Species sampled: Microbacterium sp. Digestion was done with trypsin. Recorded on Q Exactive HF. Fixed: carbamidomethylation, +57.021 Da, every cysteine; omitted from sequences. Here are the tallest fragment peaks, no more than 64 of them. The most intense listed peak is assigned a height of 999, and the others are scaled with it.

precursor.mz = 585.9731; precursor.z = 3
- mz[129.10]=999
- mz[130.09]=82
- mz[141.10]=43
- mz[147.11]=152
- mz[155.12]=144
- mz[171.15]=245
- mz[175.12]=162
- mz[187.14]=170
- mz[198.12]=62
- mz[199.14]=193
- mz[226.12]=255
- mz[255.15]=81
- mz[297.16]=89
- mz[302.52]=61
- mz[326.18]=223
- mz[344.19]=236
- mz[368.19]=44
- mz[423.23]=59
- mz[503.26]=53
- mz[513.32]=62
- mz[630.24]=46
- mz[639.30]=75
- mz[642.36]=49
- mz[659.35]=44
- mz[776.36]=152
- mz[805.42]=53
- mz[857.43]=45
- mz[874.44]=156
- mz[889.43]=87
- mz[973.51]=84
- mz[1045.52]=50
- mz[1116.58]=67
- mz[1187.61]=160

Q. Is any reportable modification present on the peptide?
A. No, there is none to report.

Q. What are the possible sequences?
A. GSKAPQAAGVIHTDFEK, probability 99%

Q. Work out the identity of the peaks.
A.
- y1-H2O, 129.10
- b4, 344.19
- b4-H2O, 326.18
- y11, 1187.61
- y6, 776.36
- y1, 147.11
- internal APQ, 297.16
- y7, 889.43
- y1-NH3, 130.09
- b3-H2O, 255.15
- y5, 639.30
- y10, 1116.58
- y3, 423.23
- y9, 1045.52
- internal APQA, 368.19
Probably co-isolated: VVVNTGVGEAAR [z=2] - y1 175.12, b2 199.14, y5 503.26, y7 659.35, y9 874.44, y10 973.51